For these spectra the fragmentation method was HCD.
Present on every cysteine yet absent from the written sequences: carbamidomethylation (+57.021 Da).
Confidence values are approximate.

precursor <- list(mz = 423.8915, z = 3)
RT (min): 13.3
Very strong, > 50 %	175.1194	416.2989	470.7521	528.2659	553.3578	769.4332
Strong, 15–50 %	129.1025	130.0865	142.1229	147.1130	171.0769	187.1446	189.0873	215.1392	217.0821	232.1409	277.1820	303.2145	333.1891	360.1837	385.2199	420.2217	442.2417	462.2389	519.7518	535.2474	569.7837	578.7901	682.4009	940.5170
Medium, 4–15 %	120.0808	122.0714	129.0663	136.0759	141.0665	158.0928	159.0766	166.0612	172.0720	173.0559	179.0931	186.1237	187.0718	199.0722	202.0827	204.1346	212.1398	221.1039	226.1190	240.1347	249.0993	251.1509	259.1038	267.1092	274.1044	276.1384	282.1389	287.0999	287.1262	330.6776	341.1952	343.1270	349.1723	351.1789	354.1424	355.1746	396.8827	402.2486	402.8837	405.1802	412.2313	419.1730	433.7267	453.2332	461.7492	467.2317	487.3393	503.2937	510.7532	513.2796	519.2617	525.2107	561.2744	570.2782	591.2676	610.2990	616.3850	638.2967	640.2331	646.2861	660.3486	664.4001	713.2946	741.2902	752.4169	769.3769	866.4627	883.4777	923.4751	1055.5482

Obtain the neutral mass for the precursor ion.
(m/z − 1.00728) × 3 = 1268.653 Da.

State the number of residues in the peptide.
11 amino acid residues.

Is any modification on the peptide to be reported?
No, there is none to report.

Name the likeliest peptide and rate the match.
ITDGNSEHLKR, very high, 99%

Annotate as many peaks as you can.
y(1) 175.1194, y(2) 303.2145, y(3) 416.2989, y(4) 553.3578, y(4)^2 277.1820, y(5) 682.4009, y(6) 769.4332, y(6)^2 385.2199, y(7) 883.4777, y(7)^2 442.2417, y(8)^2 470.7521, y(9)^2 528.2659, y(10)^2 578.7901, b(2) 215.1392, y(1)-17 158.0928, y(5)-17^2 333.1891, y(7)-17^2 433.7267, y(8)-17 923.4751, y(8)-18^2 461.7492, y(8)-17^2 462.2389, y(9)-18^2 519.2617, y(9)-17^2 519.7518, y(10)-18^2 569.7837, y(10)-17^2 570.2782, b(8)-17^2 419.1730, a(2) 187.1446, int. GN 172.0720, int. DG 173.0559, int. TD-28 189.0873, int. TD-18 199.0722, int. NS 202.0827, int. TD 217.0821, int. EH-18 249.0993, int. HL 251.1509, int. GNS 259.1038, int. EH 267.1092, int. TDG 274.1044, int. DGN 287.0999, int. SEH 354.1424